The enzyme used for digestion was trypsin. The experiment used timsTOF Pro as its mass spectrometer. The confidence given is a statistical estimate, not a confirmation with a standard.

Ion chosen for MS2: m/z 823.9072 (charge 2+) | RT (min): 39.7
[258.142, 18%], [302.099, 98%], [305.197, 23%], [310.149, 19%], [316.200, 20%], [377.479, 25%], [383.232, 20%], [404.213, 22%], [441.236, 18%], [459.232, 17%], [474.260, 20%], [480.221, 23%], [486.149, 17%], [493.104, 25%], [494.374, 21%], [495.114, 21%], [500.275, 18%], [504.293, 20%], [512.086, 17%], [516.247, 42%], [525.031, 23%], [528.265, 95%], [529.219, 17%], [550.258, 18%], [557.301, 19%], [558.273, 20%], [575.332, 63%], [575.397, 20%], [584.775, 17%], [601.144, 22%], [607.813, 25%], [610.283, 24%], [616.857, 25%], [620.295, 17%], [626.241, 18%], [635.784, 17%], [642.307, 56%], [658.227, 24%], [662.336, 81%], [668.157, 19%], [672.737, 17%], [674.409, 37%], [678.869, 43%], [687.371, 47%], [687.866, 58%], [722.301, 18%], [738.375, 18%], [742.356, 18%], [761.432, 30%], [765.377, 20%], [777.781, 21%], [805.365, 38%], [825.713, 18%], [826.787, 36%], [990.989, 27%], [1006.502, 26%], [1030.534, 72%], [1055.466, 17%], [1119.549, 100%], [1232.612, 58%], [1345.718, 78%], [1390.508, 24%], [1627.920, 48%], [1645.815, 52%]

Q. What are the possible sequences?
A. DGEILNDESVAMVVR (0.99)

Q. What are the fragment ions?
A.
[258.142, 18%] ?, [302.099, 98%] b3, [305.197, 23%] ?, [310.149, 19%] ?, [316.200, 20%] ?, [377.479, 25%] ?, [383.232, 20%] ?, [404.213, 22%] ?, [441.236, 18%] ?, [459.232, 17%] ?, [474.260, 20%] ?, [480.221, 23%] ?, [486.149, 17%] ?, [493.104, 25%] ?, [494.374, 21%] ?, [495.114, 21%] ?, [500.275, 18%] ?, [504.293, 20%] y4, [512.086, 17%] ?, [516.247, 42%] ?, [525.031, 23%] ?, [528.265, 95%] b5, [529.219, 17%] ?, [550.258, 18%] ?, [557.301, 19%] ?, [558.273, 20%] ?, [575.332, 63%] y5, [575.397, 20%] ?, [584.775, 17%] ?, [601.144, 22%] ?, [607.813, 25%] y11-18^2, [610.283, 24%] ?, [616.857, 25%] ?, [620.295, 17%] ?, [626.241, 18%] ?, [635.784, 17%] ?, [642.307, 56%] b6, [658.227, 24%] ?, [662.336, 81%] ?, [668.157, 19%] ?, [672.737, 17%] ?, [674.409, 37%] y6, [678.869, 43%] ?, [687.371, 47%] ?, [687.866, 58%] ?, [722.301, 18%] ?, [738.375, 18%] ?, [742.356, 18%] ?, [761.432, 30%] y7, [765.377, 20%] ?, [777.781, 21%] ?, [805.365, 38%] ?, [825.713, 18%] ?, [826.787, 36%] ?, [990.989, 27%] ?, [1006.502, 26%] ?, [1030.534, 72%] ?, [1055.466, 17%] b10-17, [1119.549, 100%] y10, [1232.612, 58%] y11, [1345.718, 78%] y12, [1390.508, 24%] ?, [1627.920, 48%] ?, [1645.815, 52%] ?

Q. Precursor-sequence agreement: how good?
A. m/z (calc) = 823.9063; error = +1.0 ppm.

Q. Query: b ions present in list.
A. b3, b5 and b6.